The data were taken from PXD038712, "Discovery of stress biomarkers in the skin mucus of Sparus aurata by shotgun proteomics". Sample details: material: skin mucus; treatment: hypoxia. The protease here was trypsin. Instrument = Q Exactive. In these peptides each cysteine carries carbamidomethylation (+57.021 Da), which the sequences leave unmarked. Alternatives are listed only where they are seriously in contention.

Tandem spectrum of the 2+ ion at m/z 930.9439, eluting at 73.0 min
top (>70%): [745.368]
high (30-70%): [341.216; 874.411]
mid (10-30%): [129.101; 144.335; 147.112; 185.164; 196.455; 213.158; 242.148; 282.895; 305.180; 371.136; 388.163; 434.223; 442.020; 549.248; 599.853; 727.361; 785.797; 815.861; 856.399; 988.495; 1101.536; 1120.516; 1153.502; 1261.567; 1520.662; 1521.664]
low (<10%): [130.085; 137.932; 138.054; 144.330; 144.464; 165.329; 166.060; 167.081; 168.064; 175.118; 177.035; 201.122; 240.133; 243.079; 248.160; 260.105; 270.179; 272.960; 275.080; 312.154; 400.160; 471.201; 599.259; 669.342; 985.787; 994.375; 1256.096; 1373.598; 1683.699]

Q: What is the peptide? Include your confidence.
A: VLQMQCNIEPVDEGTK
How sure: 99%
Close rivals: n/a

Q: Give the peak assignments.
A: 129.10 = y1-H2O, 130.09 = y1-NH3, 147.11 = y1, 185.16 = a2, 213.16 = b2, 242.15 = int(LQ), 248.16 = y2, 260.11 = int(QM), 275.08 = int(CN), 305.18 = y3, 312.15 = int(PVD), 341.22 = b3, 388.16 = int(QMQ), 434.22 = y4, 549.25 = y5, 599.26 = int(PVDEGT), 727.36 = y7-H2O, 745.37 = y7, 815.86 = y14-H2O 2+, 856.40 = y8-H2O, 874.41 = y8, 1101.54 = y10, 1261.57 = y11, 1520.66 = y13, 1521.66 = y13 isotope

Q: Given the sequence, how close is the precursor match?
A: The calculated m/z equals 930.9451; accordingly, the error equals -1.3 ppm.